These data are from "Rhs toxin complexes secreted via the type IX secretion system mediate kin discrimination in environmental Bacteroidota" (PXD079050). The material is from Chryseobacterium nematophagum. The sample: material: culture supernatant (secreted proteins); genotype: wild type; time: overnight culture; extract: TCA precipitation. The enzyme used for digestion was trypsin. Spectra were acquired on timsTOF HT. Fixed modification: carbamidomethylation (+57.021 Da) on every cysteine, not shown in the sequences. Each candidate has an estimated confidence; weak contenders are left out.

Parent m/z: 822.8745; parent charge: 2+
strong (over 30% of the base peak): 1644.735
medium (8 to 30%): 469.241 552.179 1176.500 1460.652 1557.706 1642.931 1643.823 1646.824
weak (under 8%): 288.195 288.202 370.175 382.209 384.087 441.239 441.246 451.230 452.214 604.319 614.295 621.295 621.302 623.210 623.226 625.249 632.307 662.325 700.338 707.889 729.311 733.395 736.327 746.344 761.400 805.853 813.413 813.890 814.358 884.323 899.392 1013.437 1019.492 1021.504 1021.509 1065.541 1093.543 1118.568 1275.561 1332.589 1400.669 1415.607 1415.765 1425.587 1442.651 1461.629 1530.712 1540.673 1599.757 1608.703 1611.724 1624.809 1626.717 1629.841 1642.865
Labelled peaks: 288.202 [y2 +LR], 621.302 [y5 +SMD], 736.327 [y6 +D], 899.392 [y7 +Y], 1013.437 [y8 +N], 1176.500 [y9 +Y], 1275.561 [y10 +V], 1332.589 [y11 +G], 1460.652 [y12 +Q], 1557.706 [y13 +P], 370.175 [b4], 469.241 [b5 +V], 632.307 [b6 +Y], 746.344 [b7 +N], 1442.651 [y12-H2O], 1540.673 [y13-NH3], 451.230 [b5-H2O], 452.214 [b5-NH3], 614.295 [b6-H2O], 729.311 [b7-NH3], 441.246 [a5], 814.358 [parent-NH3++], 1644.735 [parent], 382.209 [int(PQGV)]
Putative IDs:
#1 SPQGVYNYDSMDLR (prob. 0.99)
Chemical formula: C70H105N19O25S | Mass error: +5.8 ppm | Share of listed intensity explained: 63% | Cleavages seen: 10 of 13 | Protein match: Protein glutaminase domain-containing protein (D1632_06045, A0A3M7L8Y7) | Neutral mass: 1643.734 Da | Residues the ladder does not order: S10-D12, L13-R14